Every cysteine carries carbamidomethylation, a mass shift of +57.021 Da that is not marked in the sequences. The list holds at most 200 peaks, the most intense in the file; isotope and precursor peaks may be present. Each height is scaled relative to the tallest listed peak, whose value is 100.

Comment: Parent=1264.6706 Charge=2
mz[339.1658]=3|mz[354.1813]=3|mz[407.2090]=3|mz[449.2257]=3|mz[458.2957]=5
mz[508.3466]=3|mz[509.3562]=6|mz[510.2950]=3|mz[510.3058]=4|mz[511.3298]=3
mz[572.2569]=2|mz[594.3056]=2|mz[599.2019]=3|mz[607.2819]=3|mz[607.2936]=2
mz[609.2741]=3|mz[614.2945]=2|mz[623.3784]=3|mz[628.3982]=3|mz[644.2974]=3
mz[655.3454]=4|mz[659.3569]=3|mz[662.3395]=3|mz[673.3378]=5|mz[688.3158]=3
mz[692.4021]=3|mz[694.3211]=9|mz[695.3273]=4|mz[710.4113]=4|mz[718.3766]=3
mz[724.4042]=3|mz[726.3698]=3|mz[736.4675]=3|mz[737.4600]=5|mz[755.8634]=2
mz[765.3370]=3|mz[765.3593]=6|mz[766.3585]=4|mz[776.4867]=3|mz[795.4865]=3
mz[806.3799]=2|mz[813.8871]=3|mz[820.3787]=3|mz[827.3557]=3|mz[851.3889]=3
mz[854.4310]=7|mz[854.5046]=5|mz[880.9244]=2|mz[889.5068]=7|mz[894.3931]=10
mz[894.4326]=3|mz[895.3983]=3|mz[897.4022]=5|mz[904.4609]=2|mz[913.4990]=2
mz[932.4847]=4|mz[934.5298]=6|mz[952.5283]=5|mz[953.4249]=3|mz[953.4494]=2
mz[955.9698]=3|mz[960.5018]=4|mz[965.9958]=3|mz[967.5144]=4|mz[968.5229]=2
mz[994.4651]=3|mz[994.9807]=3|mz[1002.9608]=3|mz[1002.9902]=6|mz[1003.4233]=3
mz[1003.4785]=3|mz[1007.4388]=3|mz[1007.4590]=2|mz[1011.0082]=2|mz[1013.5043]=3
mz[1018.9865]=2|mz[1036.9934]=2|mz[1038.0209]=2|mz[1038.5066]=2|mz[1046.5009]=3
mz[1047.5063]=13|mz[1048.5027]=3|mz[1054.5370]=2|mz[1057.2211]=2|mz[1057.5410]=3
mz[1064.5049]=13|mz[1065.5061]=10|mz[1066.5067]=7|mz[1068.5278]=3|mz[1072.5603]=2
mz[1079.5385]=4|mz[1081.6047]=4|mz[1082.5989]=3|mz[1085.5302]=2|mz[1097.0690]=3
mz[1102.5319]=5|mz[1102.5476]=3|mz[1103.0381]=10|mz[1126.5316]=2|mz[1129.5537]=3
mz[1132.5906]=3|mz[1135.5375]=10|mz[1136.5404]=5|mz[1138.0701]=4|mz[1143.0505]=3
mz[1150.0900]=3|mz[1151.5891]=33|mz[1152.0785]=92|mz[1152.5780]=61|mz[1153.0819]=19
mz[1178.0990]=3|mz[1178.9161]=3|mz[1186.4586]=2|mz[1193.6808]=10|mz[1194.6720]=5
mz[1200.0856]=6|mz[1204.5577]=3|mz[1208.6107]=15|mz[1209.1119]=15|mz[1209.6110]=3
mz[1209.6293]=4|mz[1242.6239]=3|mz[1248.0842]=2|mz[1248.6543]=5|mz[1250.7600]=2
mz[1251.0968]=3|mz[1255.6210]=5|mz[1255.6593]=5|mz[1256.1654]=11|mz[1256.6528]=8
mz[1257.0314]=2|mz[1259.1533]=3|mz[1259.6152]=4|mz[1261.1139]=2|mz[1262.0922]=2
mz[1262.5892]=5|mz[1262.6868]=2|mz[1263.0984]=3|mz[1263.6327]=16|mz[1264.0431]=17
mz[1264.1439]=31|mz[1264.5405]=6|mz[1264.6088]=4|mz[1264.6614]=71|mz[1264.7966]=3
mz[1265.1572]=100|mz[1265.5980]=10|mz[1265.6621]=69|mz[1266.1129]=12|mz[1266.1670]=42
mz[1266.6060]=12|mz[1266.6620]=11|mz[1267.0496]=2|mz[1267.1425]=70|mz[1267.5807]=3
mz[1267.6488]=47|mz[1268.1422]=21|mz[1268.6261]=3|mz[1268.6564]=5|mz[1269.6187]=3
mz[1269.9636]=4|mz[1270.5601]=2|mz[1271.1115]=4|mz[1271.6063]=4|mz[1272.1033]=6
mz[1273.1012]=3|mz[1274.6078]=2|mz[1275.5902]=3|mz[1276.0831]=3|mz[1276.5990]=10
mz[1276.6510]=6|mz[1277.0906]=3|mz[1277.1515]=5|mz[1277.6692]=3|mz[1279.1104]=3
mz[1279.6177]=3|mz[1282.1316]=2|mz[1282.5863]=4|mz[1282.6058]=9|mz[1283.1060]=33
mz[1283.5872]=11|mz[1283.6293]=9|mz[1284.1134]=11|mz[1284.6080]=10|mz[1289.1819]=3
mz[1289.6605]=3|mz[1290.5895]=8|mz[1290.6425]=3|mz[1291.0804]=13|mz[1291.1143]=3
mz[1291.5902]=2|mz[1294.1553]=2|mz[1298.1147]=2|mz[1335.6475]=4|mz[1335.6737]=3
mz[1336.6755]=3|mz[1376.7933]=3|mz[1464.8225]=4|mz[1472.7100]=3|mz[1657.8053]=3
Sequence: IIPAIDLSEQISLAGLEASGTGNMK [firm]
Modified residues: none | Formula: C109H186N28O38S | Calculated monoisotopic mass: 2527.3204 Da | Precursor mass error: +2.5 ppm | Intensity explained: 32% | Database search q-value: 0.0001 | Residues the ladder does not order: A4-I5, S8-E9, Q10-I11, S12-L13, G15-L16, G20-T21, G22-K25
Ion assignments: 449.2257 [y4]; 607.2819 [y6]; 694.3211 [y7]; 765.3593 [y8]; 894.3931 [y9]; 1064.5049 [y11]; 1135.5375 [y12]; 1335.6475 [y14]; 1011.0082 [y20 2+]; 1103.0381 [y22 2+]; 1151.5891 [y23 2+]; 508.3466 [b5]; 623.3784 [b6]; 736.4675 [b7]; 952.5283 [b9]; 1193.6808 [b11]; 1464.8225 [b14]; 1046.5009 [y11-H2O]; 1143.0505 [y23-NH3 2+]; 934.5298 [b9-H2O]; 1262.6868 [b12-H2O]; 1376.7933 [b13-NH3]; 1255.6593 [parent-H2O 2+]; 1256.1654 [parent-NH3 2+]; 1264.6614 [parent 2+]; 695.3273 [y7 isotope]; 766.3585 [y8 isotope]; 895.3983 [y9 isotope]; 1065.5061 [y11 isotope]; 1066.5067 [y11 2nd isotope]; 1136.5404 [y12 isotope]; 1265.1572 [parent 2+ isotope]; 1265.6621 [parent 2+ 2nd isotope]; 1266.1670 [parent 2+ 3rd isotope]

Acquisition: In terms of species, the sample is from Adineta vaga. Sample details: material: whole animal soluble protein extract. The protease used was trypsin. The measurements were made on timsTOF Pro.